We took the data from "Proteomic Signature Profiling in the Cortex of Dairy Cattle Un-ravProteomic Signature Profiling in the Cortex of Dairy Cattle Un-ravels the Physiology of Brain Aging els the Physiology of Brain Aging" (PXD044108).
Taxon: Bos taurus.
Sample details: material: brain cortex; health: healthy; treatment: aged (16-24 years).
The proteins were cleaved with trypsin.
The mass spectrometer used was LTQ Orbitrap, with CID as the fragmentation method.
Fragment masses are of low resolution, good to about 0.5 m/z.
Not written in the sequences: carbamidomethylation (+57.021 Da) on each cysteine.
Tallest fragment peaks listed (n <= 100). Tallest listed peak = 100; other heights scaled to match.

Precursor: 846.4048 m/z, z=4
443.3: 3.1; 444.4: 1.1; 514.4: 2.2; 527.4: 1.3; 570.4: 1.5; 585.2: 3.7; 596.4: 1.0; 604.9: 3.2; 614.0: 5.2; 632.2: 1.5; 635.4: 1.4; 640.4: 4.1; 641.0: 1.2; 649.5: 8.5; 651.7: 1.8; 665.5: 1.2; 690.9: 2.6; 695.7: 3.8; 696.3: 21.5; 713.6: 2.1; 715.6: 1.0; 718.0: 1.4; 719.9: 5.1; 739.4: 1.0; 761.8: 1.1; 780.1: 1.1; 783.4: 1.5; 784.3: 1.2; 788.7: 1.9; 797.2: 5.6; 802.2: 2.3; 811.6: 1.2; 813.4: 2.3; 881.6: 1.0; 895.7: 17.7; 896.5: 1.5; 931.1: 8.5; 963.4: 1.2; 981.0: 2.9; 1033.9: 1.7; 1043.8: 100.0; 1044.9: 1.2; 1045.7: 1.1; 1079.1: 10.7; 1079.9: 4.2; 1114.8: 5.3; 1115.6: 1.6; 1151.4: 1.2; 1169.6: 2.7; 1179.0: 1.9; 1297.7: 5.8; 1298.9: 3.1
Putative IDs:
- KGEGAPDAATEQAAPQAPAPSEEKAGSAETESATK - 90%
Precursor mass error: +2.7 ppm
Source protein: Neuromodulin (GAP43, P06836)
What each peak is:
m/z 443.3: b5+
m/z 444.4: b5+ iso1
m/z 514.4: b11++
m/z 614.0: b13++
m/z 649.5: b14++
m/z 696.3: y21+++
m/z 895.7: y18++
m/z 931.1: y19++
m/z 981.0: y30+++
m/z 1043.8: y21++
m/z 1079.1: y22++
m/z 1114.8: y23++
m/z 1169.6: y24-H2O++
m/z 1297.7: b14+